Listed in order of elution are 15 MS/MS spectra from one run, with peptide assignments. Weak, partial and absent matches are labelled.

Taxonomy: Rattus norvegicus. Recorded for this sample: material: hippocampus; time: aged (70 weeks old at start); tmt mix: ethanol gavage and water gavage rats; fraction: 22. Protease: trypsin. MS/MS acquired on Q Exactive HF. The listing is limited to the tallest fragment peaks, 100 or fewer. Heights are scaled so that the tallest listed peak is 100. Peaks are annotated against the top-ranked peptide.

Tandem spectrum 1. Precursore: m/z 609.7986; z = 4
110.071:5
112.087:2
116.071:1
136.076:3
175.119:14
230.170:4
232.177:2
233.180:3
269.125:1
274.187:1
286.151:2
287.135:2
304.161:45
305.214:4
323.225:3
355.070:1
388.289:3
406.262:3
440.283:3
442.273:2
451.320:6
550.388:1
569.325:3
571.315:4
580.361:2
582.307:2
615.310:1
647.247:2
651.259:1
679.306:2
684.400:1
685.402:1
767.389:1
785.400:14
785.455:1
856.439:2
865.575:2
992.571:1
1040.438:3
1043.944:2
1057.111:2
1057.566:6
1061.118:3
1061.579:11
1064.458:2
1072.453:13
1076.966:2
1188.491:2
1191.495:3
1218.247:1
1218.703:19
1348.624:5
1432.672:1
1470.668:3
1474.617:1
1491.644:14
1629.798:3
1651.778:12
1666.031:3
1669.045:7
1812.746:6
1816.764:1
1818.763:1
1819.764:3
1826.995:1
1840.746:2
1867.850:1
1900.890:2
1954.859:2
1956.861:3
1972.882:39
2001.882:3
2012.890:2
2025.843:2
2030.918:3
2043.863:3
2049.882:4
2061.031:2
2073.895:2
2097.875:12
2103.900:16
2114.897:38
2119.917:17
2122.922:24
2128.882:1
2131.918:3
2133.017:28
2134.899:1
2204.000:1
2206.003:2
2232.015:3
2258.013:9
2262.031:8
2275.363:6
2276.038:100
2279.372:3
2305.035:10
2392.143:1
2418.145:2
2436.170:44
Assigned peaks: -
Proposed peptide: none found

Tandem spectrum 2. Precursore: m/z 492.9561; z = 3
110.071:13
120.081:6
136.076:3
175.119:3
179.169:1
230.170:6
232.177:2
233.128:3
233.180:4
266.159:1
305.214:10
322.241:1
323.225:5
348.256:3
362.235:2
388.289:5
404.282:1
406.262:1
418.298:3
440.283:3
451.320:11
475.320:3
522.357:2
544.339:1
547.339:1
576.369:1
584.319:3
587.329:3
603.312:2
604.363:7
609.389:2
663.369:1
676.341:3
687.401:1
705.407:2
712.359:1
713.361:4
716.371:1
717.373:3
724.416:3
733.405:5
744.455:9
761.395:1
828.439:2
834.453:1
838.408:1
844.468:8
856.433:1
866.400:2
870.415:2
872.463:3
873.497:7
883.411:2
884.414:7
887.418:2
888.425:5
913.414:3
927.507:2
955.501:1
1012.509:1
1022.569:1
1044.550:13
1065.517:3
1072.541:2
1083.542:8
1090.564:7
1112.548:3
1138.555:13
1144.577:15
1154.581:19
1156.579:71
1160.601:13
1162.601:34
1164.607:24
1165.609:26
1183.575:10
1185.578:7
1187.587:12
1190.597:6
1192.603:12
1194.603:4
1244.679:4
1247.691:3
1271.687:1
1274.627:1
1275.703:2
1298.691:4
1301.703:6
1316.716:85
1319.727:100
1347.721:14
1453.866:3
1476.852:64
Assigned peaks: -
Proposed peptide: unidentified

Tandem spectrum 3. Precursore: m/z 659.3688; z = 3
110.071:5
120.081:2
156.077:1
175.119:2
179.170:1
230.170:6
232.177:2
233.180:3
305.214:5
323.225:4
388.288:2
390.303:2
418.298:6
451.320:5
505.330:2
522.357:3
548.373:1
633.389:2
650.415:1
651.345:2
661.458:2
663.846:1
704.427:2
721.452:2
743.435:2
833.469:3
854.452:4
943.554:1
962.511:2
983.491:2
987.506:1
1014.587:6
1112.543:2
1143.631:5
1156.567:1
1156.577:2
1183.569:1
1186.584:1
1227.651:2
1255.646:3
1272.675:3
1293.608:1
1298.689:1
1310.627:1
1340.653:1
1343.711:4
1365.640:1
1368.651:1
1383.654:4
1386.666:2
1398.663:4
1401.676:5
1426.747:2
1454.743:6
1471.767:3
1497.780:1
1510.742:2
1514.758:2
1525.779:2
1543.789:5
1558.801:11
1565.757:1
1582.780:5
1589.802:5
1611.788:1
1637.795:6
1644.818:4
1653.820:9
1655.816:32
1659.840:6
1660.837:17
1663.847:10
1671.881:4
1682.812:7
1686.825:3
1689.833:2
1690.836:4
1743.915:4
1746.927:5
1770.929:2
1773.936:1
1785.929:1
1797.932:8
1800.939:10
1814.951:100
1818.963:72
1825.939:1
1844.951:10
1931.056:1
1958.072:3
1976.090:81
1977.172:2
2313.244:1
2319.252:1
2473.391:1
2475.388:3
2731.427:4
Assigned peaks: -
Proposed peptide: no reliable match

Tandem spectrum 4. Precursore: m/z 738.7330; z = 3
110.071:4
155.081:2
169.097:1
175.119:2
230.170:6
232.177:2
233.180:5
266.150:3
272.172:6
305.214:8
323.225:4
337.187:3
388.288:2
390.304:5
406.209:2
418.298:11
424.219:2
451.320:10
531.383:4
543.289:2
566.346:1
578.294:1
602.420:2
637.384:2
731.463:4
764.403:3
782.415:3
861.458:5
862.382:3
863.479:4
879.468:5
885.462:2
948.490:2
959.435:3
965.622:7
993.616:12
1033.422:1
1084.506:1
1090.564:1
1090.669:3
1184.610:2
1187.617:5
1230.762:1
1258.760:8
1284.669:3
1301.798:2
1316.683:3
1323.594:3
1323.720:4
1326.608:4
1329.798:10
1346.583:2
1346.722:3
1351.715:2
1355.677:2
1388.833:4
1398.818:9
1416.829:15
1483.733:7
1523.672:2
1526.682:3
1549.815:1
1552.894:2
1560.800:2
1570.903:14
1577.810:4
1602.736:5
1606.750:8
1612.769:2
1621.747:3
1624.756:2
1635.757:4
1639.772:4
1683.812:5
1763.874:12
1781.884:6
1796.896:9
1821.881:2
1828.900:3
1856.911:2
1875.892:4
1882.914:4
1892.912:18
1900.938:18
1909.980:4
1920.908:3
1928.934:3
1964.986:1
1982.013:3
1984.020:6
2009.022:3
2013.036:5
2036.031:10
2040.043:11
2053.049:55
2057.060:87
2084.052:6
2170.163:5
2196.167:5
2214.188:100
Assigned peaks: 305.214 is whole tag, 390.304 is a(1), 418.298 is b(1), 451.320 is y(1), 531.383 is b(2), 566.346 is y(2), 602.420 is b(3), 637.384 is y(3), 731.463 is b(4), 885.462 is y(5), 1184.610 is y(8), 1355.677 is y(10), 1483.733 is y(12), 1549.815 is a(13), 1577.810 is b(13), 1612.769 is y(13), 1683.812 is y(14), 1763.874 is b(15), 1796.896 is y(15), 2214.188 is p
Proposed peptide: [+304.2071]-IIAEGANGPTTPEADK[+304.2071] and a sodium ion in place of a proton (+21.982 Da), position not fixed by the fragments
Certainty: uncertain, 40%
Other possibilities: none in contention

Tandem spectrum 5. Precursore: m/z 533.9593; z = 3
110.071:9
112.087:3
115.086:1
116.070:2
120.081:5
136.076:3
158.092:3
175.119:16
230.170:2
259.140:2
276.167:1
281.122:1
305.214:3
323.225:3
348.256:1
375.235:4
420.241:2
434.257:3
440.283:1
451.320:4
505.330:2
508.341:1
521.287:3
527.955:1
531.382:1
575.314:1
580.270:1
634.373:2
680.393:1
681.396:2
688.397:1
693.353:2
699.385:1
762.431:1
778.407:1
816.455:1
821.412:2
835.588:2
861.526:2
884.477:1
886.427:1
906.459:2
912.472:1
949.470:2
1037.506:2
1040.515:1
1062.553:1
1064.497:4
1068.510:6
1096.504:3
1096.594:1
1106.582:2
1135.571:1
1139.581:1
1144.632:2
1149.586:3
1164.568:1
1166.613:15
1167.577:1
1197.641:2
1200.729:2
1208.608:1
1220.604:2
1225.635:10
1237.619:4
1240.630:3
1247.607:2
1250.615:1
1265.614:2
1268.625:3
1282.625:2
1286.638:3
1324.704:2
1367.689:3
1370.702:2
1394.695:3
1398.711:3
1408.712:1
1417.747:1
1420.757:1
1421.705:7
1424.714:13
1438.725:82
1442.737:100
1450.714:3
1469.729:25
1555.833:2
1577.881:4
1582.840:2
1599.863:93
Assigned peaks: -
Proposed peptide: unidentified

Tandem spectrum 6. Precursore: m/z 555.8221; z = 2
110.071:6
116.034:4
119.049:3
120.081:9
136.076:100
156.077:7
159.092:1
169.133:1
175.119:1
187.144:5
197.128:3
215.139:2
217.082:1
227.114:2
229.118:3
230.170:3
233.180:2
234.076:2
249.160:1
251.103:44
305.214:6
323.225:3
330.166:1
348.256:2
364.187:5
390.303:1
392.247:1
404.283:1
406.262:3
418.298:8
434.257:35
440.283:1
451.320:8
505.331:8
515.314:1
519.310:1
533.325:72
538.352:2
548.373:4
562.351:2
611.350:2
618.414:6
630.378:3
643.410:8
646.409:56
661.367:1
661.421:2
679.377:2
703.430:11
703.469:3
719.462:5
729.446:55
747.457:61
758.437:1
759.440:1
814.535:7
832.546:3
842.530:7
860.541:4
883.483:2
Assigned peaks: 136.076 is imm(Y), 187.144 is internal IT-CO, 197.128 is internal IT-H2O, 215.139 is internal IT, 251.103 is y(2), 305.214 is whole tag, 364.187 is y(3), 406.262 is a(1), 434.257 is b(1), 505.331 is a(2), 515.314 is b(2)-H2O, 533.325 is b(2), 618.414 is a(3), 646.409 is b(3), 719.462 is a(4), 729.446 is b(4)-H2O, 747.457 is b(4), 832.546 is a(5), 842.530 is b(5)-H2O, 860.541 is b(5)
Proposed peptide: [+304.2071]-EVITIYS[-18.0106]
Certainty: probable, 90%
Other possibilities: none in contention
Mass error: +0.3 ppm; Intensity explained: 80%; Bond coverage: 5 of 6; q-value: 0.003; Stretches of unproven order: Y6-S7

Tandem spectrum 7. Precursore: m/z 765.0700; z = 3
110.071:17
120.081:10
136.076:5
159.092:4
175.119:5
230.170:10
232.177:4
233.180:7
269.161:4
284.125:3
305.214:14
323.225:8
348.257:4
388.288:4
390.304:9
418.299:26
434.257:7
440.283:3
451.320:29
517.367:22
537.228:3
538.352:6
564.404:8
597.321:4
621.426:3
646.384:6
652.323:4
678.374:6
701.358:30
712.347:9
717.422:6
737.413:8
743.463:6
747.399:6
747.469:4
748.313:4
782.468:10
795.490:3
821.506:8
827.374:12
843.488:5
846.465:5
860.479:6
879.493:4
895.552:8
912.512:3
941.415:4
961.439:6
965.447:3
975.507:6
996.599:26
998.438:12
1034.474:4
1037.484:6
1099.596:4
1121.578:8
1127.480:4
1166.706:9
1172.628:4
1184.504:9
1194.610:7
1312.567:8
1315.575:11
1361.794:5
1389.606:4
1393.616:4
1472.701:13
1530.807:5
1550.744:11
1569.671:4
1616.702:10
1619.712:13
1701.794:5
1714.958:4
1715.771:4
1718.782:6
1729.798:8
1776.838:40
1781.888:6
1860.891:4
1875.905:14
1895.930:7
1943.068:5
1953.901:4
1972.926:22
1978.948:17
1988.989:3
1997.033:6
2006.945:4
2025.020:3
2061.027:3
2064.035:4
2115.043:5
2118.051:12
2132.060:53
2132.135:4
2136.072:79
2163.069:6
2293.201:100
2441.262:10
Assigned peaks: 136.076 is imm(Y), 159.092 is imm(W), 305.214 is whole tag, 390.304 is a(1), 418.299 is b(1), 451.320 is y(1), 517.367 is b(2), 564.404 is y(2), 743.463 is b(4), 821.506 is y(4), 1099.596 is y(6), 1194.610 is b(7), 1472.701 is b(9), 1550.744 is y(9), 1729.798 is b(11), 1776.838 is y(11), 1875.905 is y(12), 2293.201 is p
Proposed peptide: [+304.2071]-IVPEWQDYDQEIK[+304.2071] with a sodium ion in place of a proton (+21.982 Da); the site is not settled
Certainty: probable, 90%
Other possibilities: none in contention

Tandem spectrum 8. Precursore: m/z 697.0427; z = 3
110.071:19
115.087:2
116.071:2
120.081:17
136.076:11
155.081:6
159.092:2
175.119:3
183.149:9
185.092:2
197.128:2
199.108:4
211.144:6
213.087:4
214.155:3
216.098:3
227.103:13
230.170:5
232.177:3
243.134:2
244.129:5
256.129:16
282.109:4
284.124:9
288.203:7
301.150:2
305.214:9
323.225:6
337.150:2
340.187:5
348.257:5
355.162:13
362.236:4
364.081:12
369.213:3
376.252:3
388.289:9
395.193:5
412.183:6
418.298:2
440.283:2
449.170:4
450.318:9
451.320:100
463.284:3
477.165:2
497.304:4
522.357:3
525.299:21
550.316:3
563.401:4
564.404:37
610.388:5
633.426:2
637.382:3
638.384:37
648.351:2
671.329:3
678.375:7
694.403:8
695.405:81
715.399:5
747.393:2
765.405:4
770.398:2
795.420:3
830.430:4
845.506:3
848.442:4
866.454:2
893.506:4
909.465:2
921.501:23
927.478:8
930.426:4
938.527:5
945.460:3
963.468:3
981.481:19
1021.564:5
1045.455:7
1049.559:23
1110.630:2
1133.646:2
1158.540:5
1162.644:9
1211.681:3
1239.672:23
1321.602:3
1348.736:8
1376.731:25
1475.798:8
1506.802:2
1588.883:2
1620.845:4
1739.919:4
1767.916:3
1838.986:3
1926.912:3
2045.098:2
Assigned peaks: 136.076 is imm(Y), 155.081 is internal GP, 183.149 is internal LP-CO, 185.092 is internal PD-CO, 199.108 is internal PE-CO, 211.144 is internal LP, 213.087 is internal PD, 227.103 is internal PE, 284.124 is internal GPE, 305.214 is whole tag, 337.150 is internal PEQ-H2O, 355.162 is internal PEQ, 362.236 is b(1), 364.081 is internal PDC[+47.9847], 412.183 is internal GPEQ, 451.320 is y(1), 477.165 is internal LPDC[+47.9847], 497.304 is a(2), 525.299 is b(2), 564.404 is y(2), 610.388 is a(3), 638.384 is b(3), 695.405 is b(4), 715.399 is y(3), 830.430 is y(4), 893.506 is a(6), 909.465 is y(5)-H2O, 921.501 is b(6), 927.478 is y(5), 1021.564 is a(7), 1049.559 is b(7), 1162.644 is b(8)
Proposed peptide: [+304.2071]-GYLGPEQLPDC[+47.9847]LK[+304.2071]
Certainty: probable, 90%
Other possibilities: none in contention
Mass error: +0.2 ppm; Intensity explained: 58%; Bond coverage: 11 of 12; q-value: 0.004; Stretches of unproven order: P5-E6

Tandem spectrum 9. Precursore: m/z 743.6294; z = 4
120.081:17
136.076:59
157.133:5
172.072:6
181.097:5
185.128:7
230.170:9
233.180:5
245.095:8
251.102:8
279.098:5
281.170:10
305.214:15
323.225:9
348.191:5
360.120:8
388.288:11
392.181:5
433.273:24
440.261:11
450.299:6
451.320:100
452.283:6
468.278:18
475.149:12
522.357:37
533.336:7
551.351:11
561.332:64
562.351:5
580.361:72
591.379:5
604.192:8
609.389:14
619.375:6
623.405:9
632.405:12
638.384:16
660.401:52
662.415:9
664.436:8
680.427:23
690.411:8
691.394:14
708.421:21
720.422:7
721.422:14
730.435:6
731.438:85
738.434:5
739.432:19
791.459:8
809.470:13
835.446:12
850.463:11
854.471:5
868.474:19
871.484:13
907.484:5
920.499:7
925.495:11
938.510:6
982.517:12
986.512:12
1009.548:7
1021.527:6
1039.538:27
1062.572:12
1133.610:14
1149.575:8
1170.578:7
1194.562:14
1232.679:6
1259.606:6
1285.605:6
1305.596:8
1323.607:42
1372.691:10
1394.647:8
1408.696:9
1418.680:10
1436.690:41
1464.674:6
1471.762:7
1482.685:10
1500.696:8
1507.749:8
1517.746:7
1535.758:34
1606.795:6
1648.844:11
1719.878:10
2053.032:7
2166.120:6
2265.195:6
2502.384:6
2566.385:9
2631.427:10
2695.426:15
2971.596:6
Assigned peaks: 120.081 is imm(F), 136.076 is imm(Y), 172.072 is internal GGG, 305.214 is whole tag, 348.191 is internal ISF, 451.320 is y(1), 468.278 is b(1), 522.357 is y(2), 623.405 is y(3), 638.384 is b(3), 662.415 is y(4)-H2O, 680.427 is y(4), 721.422 is b(4)-H2O, 739.432 is b(4), 791.459 is y(5)-H2O, 809.470 is y(5), 850.463 is b(5)-H2O, 868.474 is b(5), 907.484 is b(6)-H2O, 920.499 is y(6)-H2O, 925.495 is b(6), 938.510 is y(6), 982.517 is b(7), 1009.548 is y(7), 1021.527 is b(8)-H2O, 1039.538 is b(8), 1170.578 is b(9), 1285.605 is b(10), 1482.685 is b(12)-H2O, 1500.696 is b(12)
Proposed peptide: [+304.2071]-YIGTEGGGMDQSISFLAEEGTAK[+304.2071] as its M+2 isotope
Certainty: favoured, 70%
Other possibilities: [+304.2071]-YIGTEGGGMDQ[+0.9840]SISFLAEEGTAK[+304.2071] as its M+1 isotope, outside chance, 20%
Deamidation and a 13C precursor both add about 1 Da.

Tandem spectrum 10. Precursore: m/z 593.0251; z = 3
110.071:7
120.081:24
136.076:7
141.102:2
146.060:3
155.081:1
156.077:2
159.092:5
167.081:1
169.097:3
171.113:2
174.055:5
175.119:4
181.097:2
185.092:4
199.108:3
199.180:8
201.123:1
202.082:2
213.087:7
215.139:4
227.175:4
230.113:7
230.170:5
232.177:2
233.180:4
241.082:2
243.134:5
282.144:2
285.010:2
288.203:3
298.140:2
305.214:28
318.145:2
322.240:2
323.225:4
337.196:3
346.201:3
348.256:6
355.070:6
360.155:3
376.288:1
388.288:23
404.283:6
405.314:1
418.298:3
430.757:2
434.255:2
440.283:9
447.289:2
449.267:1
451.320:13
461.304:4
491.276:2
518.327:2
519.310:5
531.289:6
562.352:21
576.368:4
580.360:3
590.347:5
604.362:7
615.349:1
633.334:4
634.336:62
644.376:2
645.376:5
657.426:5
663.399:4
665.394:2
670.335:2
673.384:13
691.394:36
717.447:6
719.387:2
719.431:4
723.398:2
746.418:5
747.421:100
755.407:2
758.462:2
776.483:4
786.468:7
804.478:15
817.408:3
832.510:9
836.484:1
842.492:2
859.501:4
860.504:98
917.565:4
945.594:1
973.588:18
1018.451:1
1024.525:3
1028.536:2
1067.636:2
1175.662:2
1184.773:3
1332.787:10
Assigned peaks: 199.180 is internal LL-CO, 213.087 is internal E[-18.0106]E-CO, 227.175 is internal LL, 241.082 is internal E[-18.0106]E, 305.214 is whole tag, 337.196 is y(3)-H2O++, 346.201 is y(3)++, 376.288 is a(1), 404.283 is b(1), 451.320 is y(1), 519.310 is b(2), 562.352 is y(2)-H2O, 580.360 is y(2), 634.336 is b(3), 673.384 is y(3)-H2O, 691.394 is y(3), 747.421 is b(4), 786.468 is y(4)-H2O, 804.478 is y(4), 832.510 is a(5), 842.492 is b(5)-H2O, 860.504 is b(5), 917.565 is y(5), 945.594 is a(6), 973.588 is b(6)
Proposed peptide: [+304.2071]-VDDLLIIE[-18.0106]EK[+304.2071]
Certainty: uncertain, 50%
Other possibilities: [+304.2071]-VDDLLIIEE[-18.0106]K[+304.2071], uncertain, 40%
Positional isomers that this scan does not fully resolve.

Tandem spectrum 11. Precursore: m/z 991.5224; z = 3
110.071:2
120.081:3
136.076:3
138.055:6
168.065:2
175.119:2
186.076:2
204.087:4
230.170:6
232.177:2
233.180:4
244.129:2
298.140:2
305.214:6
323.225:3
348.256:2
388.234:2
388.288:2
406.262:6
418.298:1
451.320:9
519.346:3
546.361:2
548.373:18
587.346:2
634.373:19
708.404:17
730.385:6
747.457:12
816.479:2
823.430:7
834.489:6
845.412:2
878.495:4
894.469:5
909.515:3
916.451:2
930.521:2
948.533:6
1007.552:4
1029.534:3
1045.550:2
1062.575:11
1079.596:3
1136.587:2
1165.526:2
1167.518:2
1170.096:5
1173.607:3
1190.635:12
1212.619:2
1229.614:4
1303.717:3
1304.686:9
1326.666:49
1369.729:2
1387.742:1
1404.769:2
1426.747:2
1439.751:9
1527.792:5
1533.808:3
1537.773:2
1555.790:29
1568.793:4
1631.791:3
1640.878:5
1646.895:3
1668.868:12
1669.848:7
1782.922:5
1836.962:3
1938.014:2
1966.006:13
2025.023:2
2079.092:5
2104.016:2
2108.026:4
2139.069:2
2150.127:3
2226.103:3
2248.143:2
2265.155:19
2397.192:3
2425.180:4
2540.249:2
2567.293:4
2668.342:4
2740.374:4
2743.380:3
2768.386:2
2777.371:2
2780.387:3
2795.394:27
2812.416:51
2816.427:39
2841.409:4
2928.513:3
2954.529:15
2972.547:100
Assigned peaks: -
Proposed peptide: unknown

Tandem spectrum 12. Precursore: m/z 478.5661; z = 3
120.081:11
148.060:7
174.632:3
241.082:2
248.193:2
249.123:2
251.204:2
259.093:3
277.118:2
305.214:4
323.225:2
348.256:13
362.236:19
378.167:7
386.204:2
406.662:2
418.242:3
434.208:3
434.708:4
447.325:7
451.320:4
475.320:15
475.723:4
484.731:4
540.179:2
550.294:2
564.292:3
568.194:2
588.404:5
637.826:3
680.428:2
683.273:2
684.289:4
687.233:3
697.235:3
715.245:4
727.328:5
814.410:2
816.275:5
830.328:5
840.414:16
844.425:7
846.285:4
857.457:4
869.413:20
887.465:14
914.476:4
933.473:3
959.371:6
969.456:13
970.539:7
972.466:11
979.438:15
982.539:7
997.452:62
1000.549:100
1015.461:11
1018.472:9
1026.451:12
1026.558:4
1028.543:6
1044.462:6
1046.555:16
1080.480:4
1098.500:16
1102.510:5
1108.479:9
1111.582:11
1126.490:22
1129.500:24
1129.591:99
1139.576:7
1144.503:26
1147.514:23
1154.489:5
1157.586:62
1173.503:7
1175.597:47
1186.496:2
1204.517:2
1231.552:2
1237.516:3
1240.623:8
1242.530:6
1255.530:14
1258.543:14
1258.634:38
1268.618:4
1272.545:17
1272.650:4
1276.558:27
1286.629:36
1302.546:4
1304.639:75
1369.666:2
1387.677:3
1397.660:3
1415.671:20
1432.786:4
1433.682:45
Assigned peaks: -
Proposed peptide: none found

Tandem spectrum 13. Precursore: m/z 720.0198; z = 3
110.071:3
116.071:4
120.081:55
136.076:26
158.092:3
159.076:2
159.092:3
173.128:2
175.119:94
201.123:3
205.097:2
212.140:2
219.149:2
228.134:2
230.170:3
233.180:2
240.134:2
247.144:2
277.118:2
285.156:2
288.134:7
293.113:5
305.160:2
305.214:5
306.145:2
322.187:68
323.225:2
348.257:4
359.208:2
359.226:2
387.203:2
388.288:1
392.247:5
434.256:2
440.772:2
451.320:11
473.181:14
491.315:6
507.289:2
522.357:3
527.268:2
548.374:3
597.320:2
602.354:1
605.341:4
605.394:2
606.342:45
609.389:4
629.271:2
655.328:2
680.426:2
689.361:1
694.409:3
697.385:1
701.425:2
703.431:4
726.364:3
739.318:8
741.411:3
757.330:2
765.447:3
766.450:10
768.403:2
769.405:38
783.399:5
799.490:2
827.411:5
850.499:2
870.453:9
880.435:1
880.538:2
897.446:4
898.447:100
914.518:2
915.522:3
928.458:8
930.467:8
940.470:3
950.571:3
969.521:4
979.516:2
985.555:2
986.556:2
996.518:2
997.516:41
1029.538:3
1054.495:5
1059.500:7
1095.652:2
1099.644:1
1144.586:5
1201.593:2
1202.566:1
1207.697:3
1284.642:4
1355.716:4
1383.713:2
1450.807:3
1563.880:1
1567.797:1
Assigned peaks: 120.081 is imm(F), 136.076 is imm(Y), 158.092 is y(1)-NH3, 159.076 is internal GT, 173.128 is internal TV-CO, 175.119 is y(1), 201.123 is internal TV, 205.097 is internal FG, 219.149 is internal VF-CO, 228.134 is internal VQ, 247.144 is internal VF, 285.156 is internal VQG, 288.134 is internal FGT-H2O, 293.113 is internal YE, 305.160 is y(2)-NH3, 305.214 is whole tag, 306.145 is internal FGT, 322.187 is y(2), 392.247 is b(1), 473.181 is y(3), 491.315 is b(2), 606.342 is b(3), 629.271 is y(5), 741.411 is a(4), 757.330 is y(6), 769.405 is b(4), 870.453 is a(5), 880.435 is b(5)-H2O, 898.447 is b(5), 969.521 is a(6), 997.516 is b(6), 1144.586 is b(7), 1284.642 is b(9)-H2O, 1383.713 is b(10)-H2O
Proposed peptide: [+304.2071]-SVDYEVFGTVQGVC[+47.9847]FR
Certainty: probable, 90%
Other possibilities: none in contention
Mass error: +0.1 ppm; Intensity explained: 74%; Bond coverage: 12 of 15; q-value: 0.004; Stretches of unproven order: G8-V10, G12-V13

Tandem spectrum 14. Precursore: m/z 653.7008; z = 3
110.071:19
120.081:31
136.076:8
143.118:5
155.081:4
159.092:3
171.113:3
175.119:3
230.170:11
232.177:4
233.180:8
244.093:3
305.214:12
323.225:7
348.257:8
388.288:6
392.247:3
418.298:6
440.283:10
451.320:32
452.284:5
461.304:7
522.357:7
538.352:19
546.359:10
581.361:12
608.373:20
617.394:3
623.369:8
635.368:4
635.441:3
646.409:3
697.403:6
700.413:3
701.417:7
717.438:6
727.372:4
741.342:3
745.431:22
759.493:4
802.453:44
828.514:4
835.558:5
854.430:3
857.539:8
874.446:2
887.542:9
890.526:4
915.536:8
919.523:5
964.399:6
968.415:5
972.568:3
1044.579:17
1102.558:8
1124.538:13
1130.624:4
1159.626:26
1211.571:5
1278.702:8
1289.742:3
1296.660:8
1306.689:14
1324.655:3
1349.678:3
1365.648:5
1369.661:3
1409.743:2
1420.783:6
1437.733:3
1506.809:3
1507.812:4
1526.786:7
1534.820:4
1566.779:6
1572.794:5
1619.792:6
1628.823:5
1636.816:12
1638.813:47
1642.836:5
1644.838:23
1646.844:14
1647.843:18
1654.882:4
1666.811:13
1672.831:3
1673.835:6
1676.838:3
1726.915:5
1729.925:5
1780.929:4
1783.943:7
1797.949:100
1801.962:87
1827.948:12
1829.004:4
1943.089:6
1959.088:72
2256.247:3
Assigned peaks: 120.081 is imm(F), 305.214 is whole tag, 451.320 is y(1), 452.284 is b(1), 522.357 is y(2), 635.441 is y(3), 727.372 is b(4), 835.558 is y(5), 874.446 is b(5), 972.568 is y(6), 1124.538 is b(7), 1211.571 is b(8), 1289.742 is y(9), 1296.660 is a(9), 1324.655 is b(9), 1409.743 is a(10), 1420.783 is y(10), 1437.733 is b(10), 1507.812 is y(11), 1959.088 is p
Proposed peptide: [+304.2071]-FSMGFIDSIIAK[+304.2071], carrying a sodium ion in place of a proton (+21.982 Da) at an undetermined site
Certainty: uncertain, 40%
Other possibilities: none in contention

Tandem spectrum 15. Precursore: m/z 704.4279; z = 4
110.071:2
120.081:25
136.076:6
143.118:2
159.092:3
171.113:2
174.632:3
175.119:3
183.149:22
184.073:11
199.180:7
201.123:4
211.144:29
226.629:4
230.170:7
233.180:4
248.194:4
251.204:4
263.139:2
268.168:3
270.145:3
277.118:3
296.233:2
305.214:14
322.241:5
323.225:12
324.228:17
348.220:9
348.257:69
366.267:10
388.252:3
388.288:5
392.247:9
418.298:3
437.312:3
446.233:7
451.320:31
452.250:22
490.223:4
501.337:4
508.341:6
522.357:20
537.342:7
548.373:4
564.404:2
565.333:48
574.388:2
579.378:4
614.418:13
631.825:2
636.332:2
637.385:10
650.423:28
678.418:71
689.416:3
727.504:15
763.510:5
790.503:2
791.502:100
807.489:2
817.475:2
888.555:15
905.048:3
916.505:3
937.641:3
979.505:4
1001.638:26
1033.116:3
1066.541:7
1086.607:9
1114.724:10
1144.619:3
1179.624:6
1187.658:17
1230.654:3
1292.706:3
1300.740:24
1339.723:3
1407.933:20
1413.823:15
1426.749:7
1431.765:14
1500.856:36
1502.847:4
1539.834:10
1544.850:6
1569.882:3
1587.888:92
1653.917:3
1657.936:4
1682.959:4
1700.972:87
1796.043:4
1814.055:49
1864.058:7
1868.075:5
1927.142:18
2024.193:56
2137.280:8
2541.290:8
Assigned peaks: -
Proposed peptide: no reliable match